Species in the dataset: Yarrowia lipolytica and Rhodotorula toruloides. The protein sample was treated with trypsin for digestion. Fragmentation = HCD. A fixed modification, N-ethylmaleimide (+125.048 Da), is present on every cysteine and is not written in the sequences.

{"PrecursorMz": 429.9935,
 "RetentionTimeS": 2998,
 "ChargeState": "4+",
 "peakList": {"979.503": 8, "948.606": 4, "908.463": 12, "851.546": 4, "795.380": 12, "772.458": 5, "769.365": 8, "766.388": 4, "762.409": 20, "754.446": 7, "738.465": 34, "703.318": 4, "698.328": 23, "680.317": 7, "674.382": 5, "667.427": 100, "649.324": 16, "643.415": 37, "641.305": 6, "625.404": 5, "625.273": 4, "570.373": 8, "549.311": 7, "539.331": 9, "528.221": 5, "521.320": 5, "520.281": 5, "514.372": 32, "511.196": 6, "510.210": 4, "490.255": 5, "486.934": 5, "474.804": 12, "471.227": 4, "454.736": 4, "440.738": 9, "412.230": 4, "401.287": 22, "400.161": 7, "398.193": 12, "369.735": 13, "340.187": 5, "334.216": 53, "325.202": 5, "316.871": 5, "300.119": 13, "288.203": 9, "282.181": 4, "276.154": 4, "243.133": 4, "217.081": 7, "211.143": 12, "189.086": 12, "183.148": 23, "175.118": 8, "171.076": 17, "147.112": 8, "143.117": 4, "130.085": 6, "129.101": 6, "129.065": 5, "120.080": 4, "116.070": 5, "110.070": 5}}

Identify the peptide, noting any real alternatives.
AGLQHFDPLAPARPVK
Conf.: 99%

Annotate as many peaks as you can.
110.070 → immonium H
120.080 → immonium F
129.065 → b2
129.101 → y1-18
130.085 → y1-17
147.112 → y1
183.148 → int PL-28
211.143 → int PL
282.181 → int PLA
316.871 → y9(3+)
325.202 → int PAR
334.216 → y6(2+)
369.735 → y7(2+)
400.161 → int HFD
474.804 → y9(2+)
490.255 → b9(2+)
521.320 → int PARPV
528.221 → int QHFD
549.311 → y15(3+)
570.373 → y5
667.427 → y6
674.382 → y12(2+)
738.465 → y7
769.365 → b7
851.546 → y8
948.606 → y9
979.503 → b9

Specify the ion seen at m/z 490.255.
m/z 490.255: b9(2+), the first 9 residues (AGLQHFDPL), charge 2+.

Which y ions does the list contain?
y1, y5, y6, y7, y8, y9, y12 and y15.

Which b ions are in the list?
b2, b7 and b9.

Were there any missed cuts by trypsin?
No missed cleavages.